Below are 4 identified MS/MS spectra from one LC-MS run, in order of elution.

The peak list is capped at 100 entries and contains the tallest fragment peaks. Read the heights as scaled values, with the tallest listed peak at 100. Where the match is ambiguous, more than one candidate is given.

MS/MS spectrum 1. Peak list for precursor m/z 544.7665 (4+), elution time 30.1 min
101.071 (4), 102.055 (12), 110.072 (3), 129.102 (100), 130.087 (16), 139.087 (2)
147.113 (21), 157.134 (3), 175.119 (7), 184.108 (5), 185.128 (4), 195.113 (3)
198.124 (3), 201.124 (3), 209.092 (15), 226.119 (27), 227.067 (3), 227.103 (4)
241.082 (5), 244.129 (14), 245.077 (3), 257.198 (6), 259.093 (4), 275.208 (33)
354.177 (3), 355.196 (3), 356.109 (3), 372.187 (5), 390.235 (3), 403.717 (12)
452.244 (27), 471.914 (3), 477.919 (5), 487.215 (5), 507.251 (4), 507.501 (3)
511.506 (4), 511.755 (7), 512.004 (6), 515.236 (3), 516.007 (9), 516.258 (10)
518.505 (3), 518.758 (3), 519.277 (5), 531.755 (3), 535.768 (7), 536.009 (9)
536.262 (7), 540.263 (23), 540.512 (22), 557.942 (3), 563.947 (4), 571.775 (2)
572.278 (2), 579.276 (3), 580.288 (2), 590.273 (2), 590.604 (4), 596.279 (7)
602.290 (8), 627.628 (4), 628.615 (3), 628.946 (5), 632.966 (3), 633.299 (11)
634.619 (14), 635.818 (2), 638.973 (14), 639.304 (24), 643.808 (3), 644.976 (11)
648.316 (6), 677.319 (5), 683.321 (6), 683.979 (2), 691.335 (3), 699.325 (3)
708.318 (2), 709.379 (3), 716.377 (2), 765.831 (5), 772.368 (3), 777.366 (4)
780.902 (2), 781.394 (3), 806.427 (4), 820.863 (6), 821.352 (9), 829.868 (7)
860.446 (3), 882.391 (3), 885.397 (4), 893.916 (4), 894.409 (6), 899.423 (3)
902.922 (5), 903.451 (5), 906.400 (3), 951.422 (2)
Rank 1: DKQDEEQRLKEEEEDKK
Posterior probability: 0.99
Other possibilities: nothing close
Matched intensity: 58%; Taxon: Homo sapiens
Fragment annotation: 101.07 immonium Q; 102.06 immonium E; 129.10 y1-H2O; 130.09 y1-NH3; 147.11 y1; 226.12 b2-H2O; 227.10 b2-NH3; 244.13 b2; 257.20 y2-H2O; 275.21 y2; 354.18 b3-H2O; 372.19 b3; 390.24 y3; 477.92 y11³⁺; 487.22 b4; 515.24 b8²⁺; 516.01 y16⁴⁺; 516.26 y16⁴⁺ iso1; 519.28 y4; 540.26 prec-H2O⁴⁺; 540.51 prec-NH3⁴⁺; 563.95 y13³⁺; 571.78 b9²⁺; 572.28 b9²⁺ iso1; 596.28 b14³⁺; 602.29 y14³⁺; 634.62 b15³⁺; 635.82 b10²⁺; 644.98 y15³⁺; 648.32 y5; 677.32 b16³⁺; 691.34 b11-H2O²⁺; 716.38 y11²⁺; 777.37 y6; 780.90 y12²⁺; 885.40 b14-NH3²⁺; 893.92 b14²⁺; 894.41 y14-NH3²⁺; 902.92 y14²⁺; 906.40 y7; 951.42 b15²⁺

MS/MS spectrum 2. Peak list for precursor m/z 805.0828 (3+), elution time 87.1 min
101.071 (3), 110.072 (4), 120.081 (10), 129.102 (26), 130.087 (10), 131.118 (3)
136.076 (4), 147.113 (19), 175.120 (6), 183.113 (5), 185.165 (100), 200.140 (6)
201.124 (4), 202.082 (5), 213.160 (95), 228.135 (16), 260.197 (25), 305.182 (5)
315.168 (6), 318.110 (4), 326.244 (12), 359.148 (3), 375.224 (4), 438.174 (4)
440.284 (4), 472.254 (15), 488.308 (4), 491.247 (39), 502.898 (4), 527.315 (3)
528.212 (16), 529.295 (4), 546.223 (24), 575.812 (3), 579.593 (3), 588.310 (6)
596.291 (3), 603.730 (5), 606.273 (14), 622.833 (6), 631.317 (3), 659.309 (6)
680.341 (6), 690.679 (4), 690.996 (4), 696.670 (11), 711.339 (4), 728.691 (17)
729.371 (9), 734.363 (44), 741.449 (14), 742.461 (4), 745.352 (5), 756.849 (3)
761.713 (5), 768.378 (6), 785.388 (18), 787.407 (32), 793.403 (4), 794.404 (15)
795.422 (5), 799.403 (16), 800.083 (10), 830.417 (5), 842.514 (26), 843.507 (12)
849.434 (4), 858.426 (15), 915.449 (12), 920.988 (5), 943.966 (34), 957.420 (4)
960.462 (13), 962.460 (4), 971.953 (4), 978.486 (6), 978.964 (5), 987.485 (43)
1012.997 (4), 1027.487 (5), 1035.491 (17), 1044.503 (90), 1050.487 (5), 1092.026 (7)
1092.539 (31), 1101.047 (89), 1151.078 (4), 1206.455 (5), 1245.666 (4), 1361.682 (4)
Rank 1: LVINSGNGAVEDRKPSGLN[+0.9840]GEASK
Posterior probability: 0.99
Other possibilities: nothing close
Matched intensity: 68%; Taxon: Homo sapiens
Fragment annotation: 129.10 y1-H2O; 130.09 y1-NH3; 147.11 y1; 185.17 a2; 200.14 int(IN-CO); 202.08 int(NS); 213.16 b2; 228.14 int(IN); 305.18 y3; 315.17 int(INS); 326.24 b3; 440.28 b4; 491.25 y5; 527.32 b5; 606.27 y6; 622.83 y12²⁺; 680.34 y13²⁺; 696.67 y21³⁺; 734.36 y22³⁺; 785.39 y15-H2O²⁺; 794.40 y15²⁺; 799.40 prec-NH3³⁺; 849.43 y17-H2O²⁺; 858.43 y17²⁺; 915.45 y18²⁺; 943.97 y19²⁺; 960.46 y10; 978.49 y20-H2O²⁺; 978.96 y20-NH3²⁺; 987.49 y20²⁺; 1035.49 y21-H2O²⁺; 1044.50 y21²⁺; 1092.03 y22-H2O²⁺; 1092.54 y22-NH3²⁺; 1101.05 y22²⁺

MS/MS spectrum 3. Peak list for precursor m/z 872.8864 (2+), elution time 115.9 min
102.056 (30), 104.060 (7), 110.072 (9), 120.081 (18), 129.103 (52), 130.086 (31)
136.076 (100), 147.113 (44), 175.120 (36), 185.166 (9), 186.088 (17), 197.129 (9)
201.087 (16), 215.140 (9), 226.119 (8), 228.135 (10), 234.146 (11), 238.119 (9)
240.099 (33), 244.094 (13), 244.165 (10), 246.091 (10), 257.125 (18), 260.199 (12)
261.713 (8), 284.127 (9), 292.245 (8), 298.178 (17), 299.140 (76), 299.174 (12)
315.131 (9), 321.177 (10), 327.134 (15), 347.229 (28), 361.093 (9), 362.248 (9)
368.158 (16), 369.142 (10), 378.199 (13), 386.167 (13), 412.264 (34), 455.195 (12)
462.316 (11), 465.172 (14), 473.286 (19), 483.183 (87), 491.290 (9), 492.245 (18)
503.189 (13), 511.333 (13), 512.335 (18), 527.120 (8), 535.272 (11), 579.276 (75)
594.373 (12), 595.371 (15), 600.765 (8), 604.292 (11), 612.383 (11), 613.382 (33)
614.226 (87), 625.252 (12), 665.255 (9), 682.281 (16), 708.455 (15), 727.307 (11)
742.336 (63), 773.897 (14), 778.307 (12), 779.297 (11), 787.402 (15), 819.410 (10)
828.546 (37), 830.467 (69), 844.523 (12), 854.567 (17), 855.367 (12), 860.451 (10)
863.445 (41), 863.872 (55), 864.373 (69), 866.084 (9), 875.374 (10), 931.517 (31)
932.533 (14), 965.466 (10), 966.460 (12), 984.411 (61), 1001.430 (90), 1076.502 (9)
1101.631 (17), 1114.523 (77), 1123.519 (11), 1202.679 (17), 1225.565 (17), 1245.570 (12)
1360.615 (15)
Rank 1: QGAENMIQMYSNGSSK
Posterior probability: 0.99
Other possibilities: nothing close
Matched intensity: 52%; Taxon: Homo sapiens
Fragment annotation: 102.06 immonium E; 129.10 y1-H2O; 130.09 y1-NH3; 136.08 immonium Y; 147.11 y1; 186.09 b2; 201.09 int(AE); 234.15 y2; 240.10 b3-NH3; 244.09 int(EN); 246.09 int(NM); 257.13 b3; 315.13 int(AEN); 321.18 y3; 368.16 b4-H2O; 369.14 b4-NH3; 378.20 y4; 386.17 b4; 483.18 b5-NH3; 492.25 y5; 579.28 y6; 614.23 b6-NH3; 727.31 b7-NH3; 742.34 y7; 855.37 b8-NH3; 863.87 prec-H2O²⁺; 864.37 prec-NH3²⁺; 984.41 y9-NH3; 1001.43 y9; 1114.52 y10; 1245.57 y11

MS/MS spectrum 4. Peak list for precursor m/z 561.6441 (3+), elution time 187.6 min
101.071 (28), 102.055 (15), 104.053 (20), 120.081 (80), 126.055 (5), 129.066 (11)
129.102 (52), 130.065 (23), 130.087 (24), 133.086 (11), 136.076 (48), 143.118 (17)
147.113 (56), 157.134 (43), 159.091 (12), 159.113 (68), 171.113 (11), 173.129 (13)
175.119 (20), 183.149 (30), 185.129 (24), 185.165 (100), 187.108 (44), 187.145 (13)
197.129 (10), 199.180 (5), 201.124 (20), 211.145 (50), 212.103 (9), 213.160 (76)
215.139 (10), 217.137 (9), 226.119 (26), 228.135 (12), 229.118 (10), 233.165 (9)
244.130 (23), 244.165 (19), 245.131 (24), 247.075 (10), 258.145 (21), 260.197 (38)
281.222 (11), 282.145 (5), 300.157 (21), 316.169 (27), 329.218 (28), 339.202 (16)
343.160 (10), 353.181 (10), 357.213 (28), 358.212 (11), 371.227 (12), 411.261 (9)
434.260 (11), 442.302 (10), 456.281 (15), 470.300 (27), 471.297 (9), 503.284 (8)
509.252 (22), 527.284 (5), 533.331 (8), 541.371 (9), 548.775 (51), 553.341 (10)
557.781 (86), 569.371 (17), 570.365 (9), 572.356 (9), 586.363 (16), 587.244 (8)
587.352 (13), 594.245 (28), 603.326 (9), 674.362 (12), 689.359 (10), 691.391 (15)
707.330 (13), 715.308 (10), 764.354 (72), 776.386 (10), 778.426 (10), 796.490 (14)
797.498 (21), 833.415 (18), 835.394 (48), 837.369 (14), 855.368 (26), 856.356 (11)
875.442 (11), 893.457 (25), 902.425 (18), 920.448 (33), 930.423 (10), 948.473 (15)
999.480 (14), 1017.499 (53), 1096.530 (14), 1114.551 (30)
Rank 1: VLVSGLPPSGSWQDLK
Posterior probability: 0.99
Other possibilities: nothing close
Matched intensity: 38%; Taxon: Homo sapiens
Fragment annotation: 101.07 immonium Q; 129.10 y1-H2O; 130.09 y1-NH3; 147.11 y1; 159.09 immonium W; 185.17 a2; 213.16 b2; 226.12 int(VSG-H2O); 244.13 int(VSG); 258.15 int(SGL); 260.20 y2; 282.15 int(PPS); 357.21 y3-H2O; 456.28 b5; 503.28 y4; 509.25 y9²⁺; 541.37 a6; 548.78 y10-H2O²⁺; 557.78 y10²⁺; 569.37 b6; 689.36 y5; 833.42 y7; 920.45 y8; 999.48 y9-H2O; 1017.50 y9; 1114.55 y10

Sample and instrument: Source organism: Homo sapiens. Experimental condition: material: cell line; strain: OVISE. Digest: trypsin. Fragmentation type: HCD.